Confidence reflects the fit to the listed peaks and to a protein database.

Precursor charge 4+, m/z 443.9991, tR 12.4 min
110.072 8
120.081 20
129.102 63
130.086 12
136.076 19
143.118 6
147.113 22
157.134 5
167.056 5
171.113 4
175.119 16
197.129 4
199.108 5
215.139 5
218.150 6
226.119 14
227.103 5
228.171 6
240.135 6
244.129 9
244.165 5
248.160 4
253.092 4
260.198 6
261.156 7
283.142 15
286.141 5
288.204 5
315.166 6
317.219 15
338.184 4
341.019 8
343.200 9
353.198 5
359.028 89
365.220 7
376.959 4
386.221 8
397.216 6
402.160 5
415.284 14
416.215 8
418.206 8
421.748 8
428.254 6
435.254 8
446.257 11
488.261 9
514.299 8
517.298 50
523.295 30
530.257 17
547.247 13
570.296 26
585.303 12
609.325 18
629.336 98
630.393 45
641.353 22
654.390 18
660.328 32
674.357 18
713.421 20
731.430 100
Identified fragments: y1 +K = 147.113 | y2 +I = 260.198 | y3 +G = 317.219 | y4 +E = 446.257 | y5 +A = 517.298 | y7 +TI = 731.430 | y10++ +ADK = 523.295 | b2 +VK = 228.171 | b5 +AQS = 514.299 | b6++ +D = 315.166 | y1-H2O = 129.102 | y1-NH3 = 130.086 | y4-H2O = 428.254 | y7-H2O = 713.421 | y8-NH3++ = 421.748 | internal VA-CO = 143.118 | internal VA = 171.113 | internal TI-H2O = 197.129 | internal TI = 215.139 | internal DK = 244.129 | internal DVA = 286.141 | internal AQSD = 402.160 | internal ADKT = 416.215
Suggested sequence: VKAQSDVADKTIAEGIK (near certain, 99%)
Modifications: none
Theoretical neutral mass: 1771.9680 Da
Mass error: -0.4 ppm
Protein: Uncharacterized protein (PPAR00522_LOCUS6700, A0A7S0USD0)
Precursor neutral mass: 1771.967 Da

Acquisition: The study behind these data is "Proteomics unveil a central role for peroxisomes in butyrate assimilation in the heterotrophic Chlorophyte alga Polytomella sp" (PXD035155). Species of origin: Polytomella sp. SAG 198.80. Digestion: trypsin. What were the spectra measured on? Q Exactive HF.